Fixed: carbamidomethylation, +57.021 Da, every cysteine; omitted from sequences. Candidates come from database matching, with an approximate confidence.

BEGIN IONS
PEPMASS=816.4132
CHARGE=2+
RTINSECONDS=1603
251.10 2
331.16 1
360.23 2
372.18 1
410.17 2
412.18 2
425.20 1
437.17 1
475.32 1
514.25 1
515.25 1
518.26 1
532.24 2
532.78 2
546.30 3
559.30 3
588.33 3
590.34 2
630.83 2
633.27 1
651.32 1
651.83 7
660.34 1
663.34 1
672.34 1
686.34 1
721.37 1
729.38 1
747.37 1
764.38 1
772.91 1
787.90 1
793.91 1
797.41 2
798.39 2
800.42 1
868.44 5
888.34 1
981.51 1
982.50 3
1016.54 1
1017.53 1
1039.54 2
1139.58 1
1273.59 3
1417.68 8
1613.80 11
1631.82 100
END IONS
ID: TIDYGTIAHNADGKR
Certainty: 99%
Close rivals: none
Modifications: none
Formula: C69H110N22O24
Calculated monoisotopic mass: 1630.8063 Da
Explained intensity: 68%
Bonds covered: 9 of 14
Measured neutral mass: 1630.812 Da
Residues the ladder does not order: T1-I2, G5-T6, A11-D12, G13-R15
What each peak is: {"y3": 360.23, "y5": 546.30, "y6": 660.34, "y7": 797.41, "y8": 868.44, "y9": 981.51, "y11": 1139.58, "y12++": 651.83, "y13": 1417.68, "b7": 764.38, "y10-H2O++": 532.78, "b5-H2O": 532.24, "parent": 1631.82}

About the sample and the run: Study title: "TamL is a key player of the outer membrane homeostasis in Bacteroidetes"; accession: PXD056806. The origin of the sample is Flavobacterium johnsoniae. Experimental condition: medium: CYE medium. The digesting enzyme was trypsin. The experiment used timsTOF Pro as its mass spectrometer.